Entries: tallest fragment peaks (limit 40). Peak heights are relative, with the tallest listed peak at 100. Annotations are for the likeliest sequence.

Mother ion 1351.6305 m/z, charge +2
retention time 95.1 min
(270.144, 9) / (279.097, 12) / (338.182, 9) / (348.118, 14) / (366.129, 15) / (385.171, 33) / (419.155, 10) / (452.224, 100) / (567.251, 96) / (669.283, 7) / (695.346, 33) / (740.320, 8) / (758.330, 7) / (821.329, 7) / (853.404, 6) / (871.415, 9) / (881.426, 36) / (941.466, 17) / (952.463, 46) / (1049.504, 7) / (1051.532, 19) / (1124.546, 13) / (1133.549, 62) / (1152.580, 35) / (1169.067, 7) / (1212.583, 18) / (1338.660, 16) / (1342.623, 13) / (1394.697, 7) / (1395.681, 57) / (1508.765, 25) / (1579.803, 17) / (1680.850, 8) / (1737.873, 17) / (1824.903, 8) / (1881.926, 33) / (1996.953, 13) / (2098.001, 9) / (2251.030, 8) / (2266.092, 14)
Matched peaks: 270.144 is internal PAT | 279.097 is b2+ | 338.182 is y2+ | 348.118 is b3-H2O+ | 366.129 is b3+ | 385.171 is internal PATD | 419.155 is b4-H2O+ | 452.224 is y3+ | 567.251 is y4+ | 695.346 is y5+ | 821.329 is b8+ | 881.426 is y6+ | 941.466 is y17++ | 952.463 is y7+ | 1049.504 is y19++ | 1051.532 is y8+ | 1124.546 is y21-H2O++ | 1133.549 is y21++ | 1152.580 is y9+ | 1169.067 is y22++ | 1212.583 is y23++ | 1338.660 is y10+ | 1342.623 is parent-H2O++ | 1395.681 is y11+ | 1508.765 is y12+ | 1579.803 is y13+ | 1680.850 is y14+ | 1737.873 is y15+ | 1824.903 is y16+ | 1881.926 is y17+ | 1996.953 is y18+ | 2098.001 is y19+ | 2251.030 is b22+ | 2266.092 is y21+
Interpretation: YDSAPATDGSGTALGWTVAWKN(deam)NYR (firm, 98%)
Calculated mass: 2701.2409 Da | Precursor error: +2.1 ppm | Matched intensity: 95% | Organism: Streptomyces avidinii | Precursor neutral mass: 2701.246 Da

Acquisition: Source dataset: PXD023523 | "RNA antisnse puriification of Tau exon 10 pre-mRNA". Source species: Homo sapiens. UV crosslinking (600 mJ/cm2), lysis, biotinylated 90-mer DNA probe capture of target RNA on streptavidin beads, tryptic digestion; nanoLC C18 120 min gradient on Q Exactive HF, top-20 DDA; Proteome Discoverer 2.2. Sample conditions: strain: SH-SY5Y; material: cells; genotype: stably expressing Tau minigene; treatment: GAPDH mRNA probe pull-down (control); extract: RNA antisense purification after UV crosslinking. Protease for the digest: trypsin. Instrument: Q Exactive HF, HCD.